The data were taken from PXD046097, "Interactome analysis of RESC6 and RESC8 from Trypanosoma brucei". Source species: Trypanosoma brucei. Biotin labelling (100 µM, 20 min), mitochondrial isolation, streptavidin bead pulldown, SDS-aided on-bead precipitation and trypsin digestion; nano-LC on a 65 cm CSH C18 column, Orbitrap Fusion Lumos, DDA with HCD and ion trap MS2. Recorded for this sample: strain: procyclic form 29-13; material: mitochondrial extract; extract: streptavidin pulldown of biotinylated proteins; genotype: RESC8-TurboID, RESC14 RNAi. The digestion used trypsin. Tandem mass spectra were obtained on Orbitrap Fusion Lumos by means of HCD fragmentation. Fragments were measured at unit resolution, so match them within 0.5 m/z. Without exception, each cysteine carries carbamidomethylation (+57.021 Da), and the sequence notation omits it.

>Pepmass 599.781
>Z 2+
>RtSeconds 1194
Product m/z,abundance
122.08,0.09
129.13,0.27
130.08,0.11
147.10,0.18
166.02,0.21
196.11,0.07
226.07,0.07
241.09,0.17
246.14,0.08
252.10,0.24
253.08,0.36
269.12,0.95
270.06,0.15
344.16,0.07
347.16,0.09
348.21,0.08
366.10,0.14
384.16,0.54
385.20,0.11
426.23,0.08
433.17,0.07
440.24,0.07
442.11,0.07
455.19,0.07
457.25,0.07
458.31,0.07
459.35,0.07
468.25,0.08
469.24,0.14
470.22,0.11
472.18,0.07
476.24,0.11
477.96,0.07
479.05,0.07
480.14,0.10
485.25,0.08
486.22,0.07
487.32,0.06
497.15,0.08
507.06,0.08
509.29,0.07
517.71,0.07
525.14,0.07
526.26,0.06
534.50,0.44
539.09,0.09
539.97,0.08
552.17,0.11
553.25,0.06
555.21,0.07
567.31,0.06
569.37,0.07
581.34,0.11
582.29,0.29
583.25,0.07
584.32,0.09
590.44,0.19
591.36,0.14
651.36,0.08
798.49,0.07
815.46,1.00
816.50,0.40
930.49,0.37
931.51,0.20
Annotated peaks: y7+ at 815.46, b2+ at 269.12, b3+ at 384.16, y9++ at 534.50, y7+ M+1 at 816.50, y8+ at 930.49, y1-H2O+ at 129.13, b2-NH3+ at 252.10, y8+ M+1 at 931.51, y5+ at 590.44, y1+ at 147.10, a2+ at 241.09, b3-H2O+ at 366.10, y4+ at 476.24, b3+ M+1 at 385.20, y3+ at 347.16, y2+ at 246.14, y4-H2O+ at 458.31, y7-NH3+ at 798.49
Best hit: MHDPQNETVK
Assignment confidence: almost certain
Alternative assignments: none close
Modifications: none | Elemental formula: C49H79N15O18S | Matched intensity: 56% | Source protein: C2 domain-containing protein (Tb07.28B13.500, Q57WH0) | Location: 552-561 | Taxon: Trypanosoma brucei | Precursor neutral mass: 1197.547 Da | Order not fixed by the main ion series: P4-Q5